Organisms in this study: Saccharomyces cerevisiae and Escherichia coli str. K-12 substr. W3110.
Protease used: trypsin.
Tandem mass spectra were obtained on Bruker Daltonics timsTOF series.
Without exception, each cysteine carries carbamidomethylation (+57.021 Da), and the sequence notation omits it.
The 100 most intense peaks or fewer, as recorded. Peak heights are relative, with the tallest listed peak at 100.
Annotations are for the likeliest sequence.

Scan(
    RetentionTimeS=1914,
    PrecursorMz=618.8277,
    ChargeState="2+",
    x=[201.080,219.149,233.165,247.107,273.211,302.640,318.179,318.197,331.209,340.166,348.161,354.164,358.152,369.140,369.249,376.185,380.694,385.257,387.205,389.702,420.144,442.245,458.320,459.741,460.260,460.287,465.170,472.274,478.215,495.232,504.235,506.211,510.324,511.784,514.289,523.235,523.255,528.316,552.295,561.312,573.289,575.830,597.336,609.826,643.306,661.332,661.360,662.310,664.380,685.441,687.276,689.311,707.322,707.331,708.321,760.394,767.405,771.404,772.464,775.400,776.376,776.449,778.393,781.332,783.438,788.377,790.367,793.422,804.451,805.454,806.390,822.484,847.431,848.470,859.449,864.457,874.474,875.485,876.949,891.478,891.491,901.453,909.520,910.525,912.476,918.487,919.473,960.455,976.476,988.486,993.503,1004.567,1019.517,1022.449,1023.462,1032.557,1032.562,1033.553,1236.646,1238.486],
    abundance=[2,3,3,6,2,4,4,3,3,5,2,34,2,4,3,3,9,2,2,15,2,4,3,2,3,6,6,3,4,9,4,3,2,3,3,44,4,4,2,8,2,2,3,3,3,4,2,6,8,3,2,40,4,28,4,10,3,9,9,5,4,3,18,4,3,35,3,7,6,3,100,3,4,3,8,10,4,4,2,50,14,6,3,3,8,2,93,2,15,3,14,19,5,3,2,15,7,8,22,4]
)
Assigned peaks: [(318.18, "y2+"), (354.16, "b6++"), (506.21, "b4-NH3+"), (510.32, "int. PSVII"), (523.24, "b4+"), (561.31, "y9++"), (609.83, "p-H2O++"), (689.31, "b6-H2O+"), (707.32, "b6+"), (778.39, "a7+"), (788.38, "b7-H2O+"), (806.39, "b7+"), (891.48, "a8+"), (919.47, "b8+"), (1004.57, "a9+"), (1032.56, "b9+"), (1033.55, "b9+ isotope"), (1236.65, "p+")]
Proposed peptide: DRNHPSVIIW 98%
Mods: none
Monoisotopic mass: 1235.6411 Da
Precursor mass error: -0.2 ppm
Matched intensity: 56%
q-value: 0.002
Organism: Escherichia coli
Specificity: one end was not made by the enzyme
Residues whose order the peaks leave open: R2-H4, P5-S6